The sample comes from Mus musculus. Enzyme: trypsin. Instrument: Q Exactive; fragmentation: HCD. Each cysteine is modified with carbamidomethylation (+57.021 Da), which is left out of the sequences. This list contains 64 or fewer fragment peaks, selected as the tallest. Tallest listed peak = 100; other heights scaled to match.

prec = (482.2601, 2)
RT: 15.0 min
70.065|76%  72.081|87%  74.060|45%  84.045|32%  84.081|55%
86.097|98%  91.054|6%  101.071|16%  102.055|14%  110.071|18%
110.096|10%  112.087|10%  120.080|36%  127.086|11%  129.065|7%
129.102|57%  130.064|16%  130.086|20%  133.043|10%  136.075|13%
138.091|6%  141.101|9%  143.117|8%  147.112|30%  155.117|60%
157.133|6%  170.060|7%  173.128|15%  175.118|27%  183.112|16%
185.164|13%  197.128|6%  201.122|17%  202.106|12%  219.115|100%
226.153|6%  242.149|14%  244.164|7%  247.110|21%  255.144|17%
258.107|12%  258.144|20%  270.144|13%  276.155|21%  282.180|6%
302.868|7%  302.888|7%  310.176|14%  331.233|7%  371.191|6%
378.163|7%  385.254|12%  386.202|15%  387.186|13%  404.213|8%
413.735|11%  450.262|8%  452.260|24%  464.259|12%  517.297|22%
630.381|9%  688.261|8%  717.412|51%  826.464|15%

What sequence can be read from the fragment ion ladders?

A neutral mass of 962.506 Da follows from the precursor at m/z 482.2601 with charge 2+.

The y series is read from the C-terminus and starts from water plus a proton (19.018):
y1 147.112: +128.094 = K
y2 276.155: +129.043 = E
y3 404.213: +128.058 = Q
y4 517.297: +113.084 = L/I
y5 630.381: +113.084 = L/I
y6 717.412: +87.031 = S
The last y ion falls 246.10 short of MH+, which corresponds to a gap consistent with M(+15.99) + V

These singly charged ions give only part of the sequence: [gap 246.10]SLLQEK. L stands for leucine or isoleucine, which have the same mass.

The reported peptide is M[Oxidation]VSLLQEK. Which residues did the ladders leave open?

246.10 = M[Oxidation]V (calculated 246.104)
Peptide mass: 962.511 Da (calculated).

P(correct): 0.99
Fragment assignments:
V immonium 72.081
E-H2O immonium 84.045
K-NH3 immonium 84.081
L/I immonium 86.097
Q immonium 101.071
E immonium 102.055
y1-H2O+ 129.102
y1-NH3+ 130.086
y1+ 147.112
b2-CH4SO+ 183.112
a2+ 219.115
b2+ 247.110
y2-H2O+ 258.144
b3-CH4SO+ 270.144
y2+ 276.155
int. LQE 371.191
y3-H2O+ 386.202
y3-NH3+ 387.186
y3+ 404.213
p-CH4SO++ 450.262
y4+ 517.297
y5+ 630.381
y6+ 717.412